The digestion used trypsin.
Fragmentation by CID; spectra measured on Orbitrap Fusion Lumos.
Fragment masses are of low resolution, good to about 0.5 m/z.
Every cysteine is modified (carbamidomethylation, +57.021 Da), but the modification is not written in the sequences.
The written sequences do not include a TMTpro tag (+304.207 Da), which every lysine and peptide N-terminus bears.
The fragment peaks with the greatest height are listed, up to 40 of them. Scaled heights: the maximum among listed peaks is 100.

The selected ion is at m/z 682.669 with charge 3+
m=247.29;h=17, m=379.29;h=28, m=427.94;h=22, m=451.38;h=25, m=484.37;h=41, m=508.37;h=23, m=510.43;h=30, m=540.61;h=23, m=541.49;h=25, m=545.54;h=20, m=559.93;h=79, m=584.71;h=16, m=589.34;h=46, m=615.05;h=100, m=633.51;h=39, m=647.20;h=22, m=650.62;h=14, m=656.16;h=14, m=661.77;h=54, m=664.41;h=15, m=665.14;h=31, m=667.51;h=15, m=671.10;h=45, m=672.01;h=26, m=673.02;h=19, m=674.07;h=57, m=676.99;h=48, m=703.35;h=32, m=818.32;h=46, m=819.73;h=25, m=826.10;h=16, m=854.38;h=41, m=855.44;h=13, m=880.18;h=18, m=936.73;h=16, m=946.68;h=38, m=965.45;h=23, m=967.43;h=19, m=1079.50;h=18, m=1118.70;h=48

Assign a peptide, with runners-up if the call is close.
YQEELNFDNPLGM(ox)R
Reliability: 99%

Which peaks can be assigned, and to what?
ion	m/z
b7²⁺	615.05
y11²⁺	661.77
precursor-H2O³⁺	676.99
y7	818.32
y5	589.34
b4	854.38
b5²⁺	484.37
y6	703.35
y3	379.29
b6²⁺	541.49
y9²⁺	540.61
y8	965.45
b4²⁺	427.94
b5	967.43
y9	1079.50
b13²⁺	936.73
b4 13C	855.44

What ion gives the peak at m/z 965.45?
Identity of m/z 965.45: y8 - the last 8 residues (FDNPLGMR), charge 1+.

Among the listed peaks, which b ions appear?
b4, b5, b6, b7 and b13.

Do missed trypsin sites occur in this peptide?
Count: 0.

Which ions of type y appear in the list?
y3, y5, y6, y7, y8, y9 and y11.